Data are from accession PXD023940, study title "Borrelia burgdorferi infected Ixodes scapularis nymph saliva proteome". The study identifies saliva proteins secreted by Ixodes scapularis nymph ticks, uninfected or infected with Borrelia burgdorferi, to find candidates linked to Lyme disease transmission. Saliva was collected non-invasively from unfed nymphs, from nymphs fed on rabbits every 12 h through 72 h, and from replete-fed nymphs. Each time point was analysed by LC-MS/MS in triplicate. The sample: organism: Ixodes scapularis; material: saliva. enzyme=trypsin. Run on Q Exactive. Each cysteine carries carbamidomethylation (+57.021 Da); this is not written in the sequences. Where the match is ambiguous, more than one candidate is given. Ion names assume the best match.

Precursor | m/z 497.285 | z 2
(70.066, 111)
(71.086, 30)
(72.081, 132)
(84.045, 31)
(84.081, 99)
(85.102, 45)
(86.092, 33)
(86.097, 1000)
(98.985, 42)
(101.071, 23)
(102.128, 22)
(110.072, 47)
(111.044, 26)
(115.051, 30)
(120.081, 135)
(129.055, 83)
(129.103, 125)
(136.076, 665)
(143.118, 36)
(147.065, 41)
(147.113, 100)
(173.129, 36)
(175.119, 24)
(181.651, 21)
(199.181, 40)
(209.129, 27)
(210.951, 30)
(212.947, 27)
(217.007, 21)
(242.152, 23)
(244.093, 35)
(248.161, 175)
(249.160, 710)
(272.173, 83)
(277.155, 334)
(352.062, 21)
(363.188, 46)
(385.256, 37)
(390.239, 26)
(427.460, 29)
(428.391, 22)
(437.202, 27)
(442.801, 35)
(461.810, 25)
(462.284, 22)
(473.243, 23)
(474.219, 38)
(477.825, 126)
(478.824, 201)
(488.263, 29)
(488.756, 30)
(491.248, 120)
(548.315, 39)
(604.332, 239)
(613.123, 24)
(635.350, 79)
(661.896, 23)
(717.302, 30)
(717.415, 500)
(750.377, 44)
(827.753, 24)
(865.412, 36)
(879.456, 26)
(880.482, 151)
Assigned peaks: 84.045 is immonium Q-NH3; 84.081 is immonium K-NH3; 86.097 is immonium L/I; 101.071 is immonium Q; 129.103 is y1-H2O; 136.076 is immonium Y; 147.113 is y1; 242.152 is internal-IQ; 244.093 is internal-QD; 248.161 is y2; 249.160 is a2; 277.155 is b2; 363.188 is y3; 390.239 is b3; 474.219 is y4-NH3; 491.248 is y4; 604.332 is y5; 717.415 is y6; 880.482 is y7
Hits:
- LYLIQDTK, probability 99%
Mods: none; Molecular formula: C46H76N10O14; Share of listed intensity explained: 68%; Bonds covered: 7 of 7; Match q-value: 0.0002; Observed mass: 992.555 Da